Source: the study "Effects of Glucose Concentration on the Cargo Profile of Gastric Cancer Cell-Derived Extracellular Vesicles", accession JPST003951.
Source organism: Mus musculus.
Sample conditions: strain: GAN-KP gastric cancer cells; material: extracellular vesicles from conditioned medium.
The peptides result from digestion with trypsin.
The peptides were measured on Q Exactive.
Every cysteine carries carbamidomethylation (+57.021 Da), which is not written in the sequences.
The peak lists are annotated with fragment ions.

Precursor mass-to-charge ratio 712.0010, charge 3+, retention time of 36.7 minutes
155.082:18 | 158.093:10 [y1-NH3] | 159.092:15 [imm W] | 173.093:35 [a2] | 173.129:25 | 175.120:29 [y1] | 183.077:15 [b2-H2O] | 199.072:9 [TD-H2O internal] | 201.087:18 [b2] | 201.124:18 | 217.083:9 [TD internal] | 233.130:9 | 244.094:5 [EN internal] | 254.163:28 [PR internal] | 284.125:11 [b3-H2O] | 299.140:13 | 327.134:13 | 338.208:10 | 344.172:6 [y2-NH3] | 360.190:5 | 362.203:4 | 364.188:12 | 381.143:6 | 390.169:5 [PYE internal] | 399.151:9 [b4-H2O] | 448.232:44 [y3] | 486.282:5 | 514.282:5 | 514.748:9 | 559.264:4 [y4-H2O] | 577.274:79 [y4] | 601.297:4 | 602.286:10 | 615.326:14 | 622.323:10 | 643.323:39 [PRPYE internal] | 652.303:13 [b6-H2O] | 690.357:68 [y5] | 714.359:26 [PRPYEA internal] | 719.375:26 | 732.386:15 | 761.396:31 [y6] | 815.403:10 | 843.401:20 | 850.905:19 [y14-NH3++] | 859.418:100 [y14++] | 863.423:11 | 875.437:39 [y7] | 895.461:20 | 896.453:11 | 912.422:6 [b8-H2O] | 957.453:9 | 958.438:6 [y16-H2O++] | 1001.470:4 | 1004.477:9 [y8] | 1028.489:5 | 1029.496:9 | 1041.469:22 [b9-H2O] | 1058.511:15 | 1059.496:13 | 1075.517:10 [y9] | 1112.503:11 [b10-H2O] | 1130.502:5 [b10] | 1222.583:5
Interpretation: EATDPRPYEAENAIESWR, 99%
Explained intensity: 67%
Source protein: F-actin-capping protein subunit alpha-2 (Capza2, P47754)
Residues: 104-121
Taxon: Mus musculus
Neutral mass: 2132.981 Da
Order not shown by the fragments: E1-A2, T3-D4, P5-E9, S16-W17